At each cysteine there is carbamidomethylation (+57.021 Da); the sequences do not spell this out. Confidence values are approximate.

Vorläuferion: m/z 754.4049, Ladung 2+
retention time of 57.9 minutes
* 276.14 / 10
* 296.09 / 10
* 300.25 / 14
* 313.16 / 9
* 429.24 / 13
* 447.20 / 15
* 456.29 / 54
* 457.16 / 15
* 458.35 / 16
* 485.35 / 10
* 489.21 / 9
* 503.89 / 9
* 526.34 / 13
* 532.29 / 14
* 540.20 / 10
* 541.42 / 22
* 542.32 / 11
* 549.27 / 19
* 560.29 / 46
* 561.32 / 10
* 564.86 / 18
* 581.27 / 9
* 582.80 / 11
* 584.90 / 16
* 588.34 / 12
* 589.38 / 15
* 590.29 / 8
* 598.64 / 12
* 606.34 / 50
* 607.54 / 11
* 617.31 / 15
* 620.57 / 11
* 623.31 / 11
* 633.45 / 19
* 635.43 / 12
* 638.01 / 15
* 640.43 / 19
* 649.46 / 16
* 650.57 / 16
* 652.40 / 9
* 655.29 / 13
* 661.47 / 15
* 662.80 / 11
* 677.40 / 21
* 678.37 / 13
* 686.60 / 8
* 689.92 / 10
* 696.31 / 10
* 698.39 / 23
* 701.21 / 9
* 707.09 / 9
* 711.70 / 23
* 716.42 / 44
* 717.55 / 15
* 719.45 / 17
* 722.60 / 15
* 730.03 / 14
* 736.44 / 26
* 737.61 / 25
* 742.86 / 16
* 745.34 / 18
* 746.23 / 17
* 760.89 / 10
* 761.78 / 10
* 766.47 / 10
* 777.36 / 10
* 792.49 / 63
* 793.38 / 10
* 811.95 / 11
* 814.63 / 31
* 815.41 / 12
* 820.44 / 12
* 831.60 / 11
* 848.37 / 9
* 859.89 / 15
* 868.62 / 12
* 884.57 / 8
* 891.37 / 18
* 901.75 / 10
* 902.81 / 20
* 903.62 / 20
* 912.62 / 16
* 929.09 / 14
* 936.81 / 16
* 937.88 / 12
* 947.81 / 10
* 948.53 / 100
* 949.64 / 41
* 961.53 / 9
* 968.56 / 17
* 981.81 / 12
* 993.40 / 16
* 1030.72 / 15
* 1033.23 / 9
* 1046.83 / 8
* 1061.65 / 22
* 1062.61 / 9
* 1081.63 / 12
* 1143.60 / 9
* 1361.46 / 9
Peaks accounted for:
549.27: y5
606.34: y6 +G
677.40: y7 +A
792.49: y8 +D
948.53: y10 +GV
1061.65: y11 +L
300.25: b3 +GEL
447.20: b4 +F
560.29: b5 +L
617.31: b6 +G
716.42: b7 +V
588.34: y6-H2O
429.24: b4-H2O
698.39: b7-H2O
532.29: a5 or y5-NH3
589.38: a6 or y6-NH3
745.34: parent-H2O++
561.32: b5 13C
607.54: y6 13C
717.55: b7 13C
793.38: y8 13C
949.64: y10 13C
1062.61: y11 13C
Suggested sequence: GELFLGVDAGSTTIK (confidence 0.99)
Formula: C67H110N16O23
Mass error: +1.5 ppm
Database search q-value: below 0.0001
Protein: CoA-substrate-specific enzyme activase (H641_01653, U1GMX3)
Organism: Cutibacterium granulosum
Precursor neutral mass: 1506.795 Da
Order taken from the database: G1-L3, S11-K15

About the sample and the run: Organism of origin: Cutibacterium granulosum DSM 20700. Protein digestion was performed with trypsin. Run on Orbitrap Fusion Lumos, fragmented with CID. Expect fragment mass errors of up to 0.5 m/z.